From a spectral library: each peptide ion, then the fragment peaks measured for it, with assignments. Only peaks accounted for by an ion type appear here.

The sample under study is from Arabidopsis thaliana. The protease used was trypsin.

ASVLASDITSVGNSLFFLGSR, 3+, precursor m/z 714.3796
mz:173.127 ab:0.026 = SL-CO internal
mz:175.118 ab:0.056 = y1
mz:185.127 ab:0.034 = LA internal
mz:185.164 ab:0.057 = VL-CO internal
mz:187.108 ab:0.018 = SV internal
mz:201.122 ab:0.090 = SL internal
mz:202.082 ab:0.017 = NS internal
mz:213.159 ab:0.051 = VL internal
mz:215.139 ab:0.017 = IT internal
mz:229.118 ab:0.025 = DI internal
mz:240.130 ab:0.283 = b3-H2O
mz:256.092 ab:0.020 = ASD-H2O internal
mz:258.143 ab:0.180 = b3
mz:262.149 ab:0.023 = y2
mz:274.103 ab:0.023 = ASD internal
mz:300.190 ab:0.019 = SVL internal
mz:302.146 ab:0.017 = y3-NH3
mz:316.151 ab:0.019 = SDI internal
mz:319.171 ab:0.161 = y3
mz:343.232 ab:0.033 = a4
mz:353.217 ab:0.067 = b4-H2O
mz:371.226 ab:0.120 = b4
mz:387.187 ab:0.065 = LASD internal
mz:415.229 ab:0.024 = y4-NH3
mz:417.193 ab:0.020 = SDIT internal
mz:424.255 ab:0.034 = b5-H2O
mz:432.256 ab:0.214 = y4
mz:442.264 ab:0.035 = b5
mz:579.321 ab:0.473 = y5
mz:626.313 ab:0.022 = b7-H2O
mz:644.324 ab:0.078 = b7
mz:726.389 ab:1.000 = y6
mz:739.386 ab:0.020 = b8-H2O
mz:757.406 ab:0.028 = b8
mz:839.471 ab:0.309 = y7
mz:909.472 ab:0.028 = y8-NH3
mz:926.506 ab:0.218 = y8
mz:1040.543 ab:0.213 = y9
mz:1080.542 ab:0.210 = y10-NH3
mz:1097.567 ab:0.706 = y10
mz:1196.633 ab:0.082 = y11
mz:1283.652 ab:0.219 = y12
mz:1367.703 ab:0.023 = y13-NH3
mz:1384.720 ab:0.125 = y13
Probability: 99%

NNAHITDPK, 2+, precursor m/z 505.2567
mz:147.113 ab:0.163 = y1
mz:212.065 ab:0.028 = b2-NH3
mz:223.155 ab:0.036 = HI-CO internal
mz:226.155 ab:0.176 = y2-H2O
mz:229.093 ab:0.077 = b2
mz:244.165 ab:1.000 = y2
mz:251.150 ab:0.038 = HI internal
mz:300.130 ab:0.084 = b3
mz:322.190 ab:0.021 = AHI internal
mz:409.191 ab:0.099 = a4
mz:420.164 ab:0.041 = b4-NH3
mz:437.189 ab:0.302 = b4
mz:460.237 ab:0.028 = y4
mz:467.224 ab:0.225 = HITD internal
mz:550.273 ab:0.122 = b5
mz:710.378 ab:0.040 = y6
mz:748.335 ab:0.056 = b7-H2O
mz:749.326 ab:0.125 = b7-NH3
mz:766.346 ab:0.543 = b7
Probability: 99%